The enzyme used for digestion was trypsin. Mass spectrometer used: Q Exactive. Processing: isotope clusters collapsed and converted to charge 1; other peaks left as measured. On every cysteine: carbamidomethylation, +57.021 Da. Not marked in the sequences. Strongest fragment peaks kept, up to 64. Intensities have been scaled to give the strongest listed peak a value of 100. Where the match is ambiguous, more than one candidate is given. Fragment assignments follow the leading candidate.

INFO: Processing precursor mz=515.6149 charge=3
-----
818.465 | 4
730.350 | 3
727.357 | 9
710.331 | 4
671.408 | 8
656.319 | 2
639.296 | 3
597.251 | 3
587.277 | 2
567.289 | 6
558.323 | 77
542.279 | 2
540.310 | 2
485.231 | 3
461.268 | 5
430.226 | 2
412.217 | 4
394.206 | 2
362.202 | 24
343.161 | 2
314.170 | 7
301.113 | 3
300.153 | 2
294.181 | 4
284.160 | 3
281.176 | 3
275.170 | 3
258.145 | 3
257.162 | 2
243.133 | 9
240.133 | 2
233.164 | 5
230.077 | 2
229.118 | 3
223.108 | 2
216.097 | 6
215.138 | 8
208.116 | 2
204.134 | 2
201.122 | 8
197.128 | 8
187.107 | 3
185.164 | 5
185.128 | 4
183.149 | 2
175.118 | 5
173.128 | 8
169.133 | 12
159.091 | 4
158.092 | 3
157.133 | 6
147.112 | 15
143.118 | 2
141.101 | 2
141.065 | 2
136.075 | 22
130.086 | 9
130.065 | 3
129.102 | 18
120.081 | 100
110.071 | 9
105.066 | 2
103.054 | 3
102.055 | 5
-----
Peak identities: [(147.112, "y_1"), (275.170, "y_2"), (362.202, "y_3"), (461.268, "y_4"), (558.323, "y_5"), (671.408, "y_6"), (818.465, "y_7"), (243.133, "b_2"), (314.170, "b_3"), (542.279, "b_5"), (656.319, "b_6"), (727.357, "b_7"), (129.102, "y_1-H2O"), (130.086, "y_1-NH3"), (257.162, "y_2-H2O"), (258.145, "y_2-NH3"), (540.310, "y_5-H2O"), (639.296, "b_6-NH3"), (710.331, "b_7-NH3"), (215.138, "a_2"), (157.133, "internal AL-CO"), (169.133, "internal PV-CO"), (185.128, "internal AL"), (187.107, "internal VS"), (197.128, "internal PV"), (201.122, "internal LD-CO"), (216.097, "internal SQ"), (229.118, "internal LD"), (230.077, "internal DN"), (284.160, "internal PVS"), (300.153, "internal ALD"), (301.113, "internal DNA"), (343.161, "internal LDN"), (412.217, "internal PVSQ"), (102.055, "Imm-E"), (120.081, "Imm-F")]
Possible identities: {"LEALDNAFLPVSQK": 0.99}
Calculated monoisotopic mass: 1543.8246 Da; Explained intensity: 77%; Bond coverage: 11 of 13; Stretches of unproven order: L1-E2, L4-D5